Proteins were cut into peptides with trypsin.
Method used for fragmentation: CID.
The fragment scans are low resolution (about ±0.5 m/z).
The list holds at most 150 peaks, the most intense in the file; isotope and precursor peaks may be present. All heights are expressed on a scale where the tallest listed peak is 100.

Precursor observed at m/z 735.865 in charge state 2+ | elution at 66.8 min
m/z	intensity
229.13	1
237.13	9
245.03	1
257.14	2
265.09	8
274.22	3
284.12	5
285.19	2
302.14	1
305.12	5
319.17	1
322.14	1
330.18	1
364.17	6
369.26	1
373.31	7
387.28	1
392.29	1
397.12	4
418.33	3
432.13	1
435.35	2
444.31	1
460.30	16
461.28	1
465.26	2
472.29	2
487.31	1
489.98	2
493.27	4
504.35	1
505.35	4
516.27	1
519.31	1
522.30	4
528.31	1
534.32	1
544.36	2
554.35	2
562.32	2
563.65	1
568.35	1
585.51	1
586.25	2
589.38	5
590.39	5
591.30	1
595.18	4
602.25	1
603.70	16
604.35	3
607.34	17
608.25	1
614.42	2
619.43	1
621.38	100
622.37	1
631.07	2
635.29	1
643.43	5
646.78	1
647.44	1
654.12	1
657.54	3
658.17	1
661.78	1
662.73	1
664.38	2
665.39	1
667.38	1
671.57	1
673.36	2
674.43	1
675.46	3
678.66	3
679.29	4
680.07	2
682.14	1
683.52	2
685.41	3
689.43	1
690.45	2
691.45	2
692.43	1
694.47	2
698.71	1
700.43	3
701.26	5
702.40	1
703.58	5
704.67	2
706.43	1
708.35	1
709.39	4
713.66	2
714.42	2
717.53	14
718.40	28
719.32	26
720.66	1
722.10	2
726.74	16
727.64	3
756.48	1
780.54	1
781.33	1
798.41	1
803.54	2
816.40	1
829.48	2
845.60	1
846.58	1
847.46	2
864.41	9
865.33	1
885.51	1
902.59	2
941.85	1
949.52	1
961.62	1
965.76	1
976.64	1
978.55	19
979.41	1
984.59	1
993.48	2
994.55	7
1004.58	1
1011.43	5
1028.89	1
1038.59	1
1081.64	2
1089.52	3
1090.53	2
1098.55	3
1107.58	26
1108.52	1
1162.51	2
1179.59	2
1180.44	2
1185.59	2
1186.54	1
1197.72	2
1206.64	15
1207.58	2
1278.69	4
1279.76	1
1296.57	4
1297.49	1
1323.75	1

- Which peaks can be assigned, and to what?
  274.22 → y_2
373.31 → y_3
460.30 → y_4
978.55 → y_8
1107.58 → y_9
1206.64 → y_10
603.70 → y_10 2+
685.41 → y_11 2+
265.09 → b_2
364.17 → b_3
493.27 → b_4
1011.43 → b_8
1098.55 → b_9
1296.57 → b_11
1089.52 → y_9-H2O
994.55 → b_8-NH3
1278.69 → b_11-H2O
237.13 → a_2
607.34 → b_5 or y_5
718.40 → y_6-NH3 or b_6-H2O
864.41 → b_7 or y_7
726.74 → p-H2O 2+
461.28 → y_4 iso1
979.41 → y_8 iso1
1108.52 → y_9 iso1
1207.58 → y_10 iso1
1279.76 → b_11-H2O iso1
1297.49 → b_11 iso1

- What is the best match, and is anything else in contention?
  TYVENEQFSVVR (prob. 99%)

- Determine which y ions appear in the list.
  y2, y3, y4, y8, y9, y10 and y11.

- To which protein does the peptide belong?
  Methionine aminopeptidase 1 (map, P19994), residues 152 to 163.